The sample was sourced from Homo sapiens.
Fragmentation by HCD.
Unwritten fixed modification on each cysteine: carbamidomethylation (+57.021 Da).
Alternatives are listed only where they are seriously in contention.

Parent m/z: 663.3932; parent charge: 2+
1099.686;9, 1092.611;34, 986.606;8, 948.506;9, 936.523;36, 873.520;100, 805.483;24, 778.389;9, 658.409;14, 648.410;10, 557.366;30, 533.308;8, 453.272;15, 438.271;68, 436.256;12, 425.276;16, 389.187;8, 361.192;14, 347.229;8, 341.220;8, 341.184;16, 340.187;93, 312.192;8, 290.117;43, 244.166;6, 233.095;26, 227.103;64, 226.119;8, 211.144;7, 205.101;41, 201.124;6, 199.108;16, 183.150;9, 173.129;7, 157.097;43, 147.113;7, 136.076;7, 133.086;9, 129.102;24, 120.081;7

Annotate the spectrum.
147.113	y1
244.166	y2
341.220	y3
438.271	y4
648.410	y6
873.520	y9
986.606	y10
1099.686	y11
227.103	b2
340.187	b3
453.272	b4
129.102	y1-18
199.108	a2
312.192	a3
425.276	a4
183.150	LP-28 internal
211.144	LP internal
226.119	PGA internal
436.256	PGAPL internal
533.308	PGAPLP internal

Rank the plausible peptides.
PELLPGAPLPPPK (confident, 99%)
Probable second peptide in the scan: TMGVMFTPLTVK/2 at m/z 662.85, with b2 233.095, b3 290.117, y3 347.229, b4 389.187, y5 557.366, y7 805.483, y8 936.523, y10 1092.611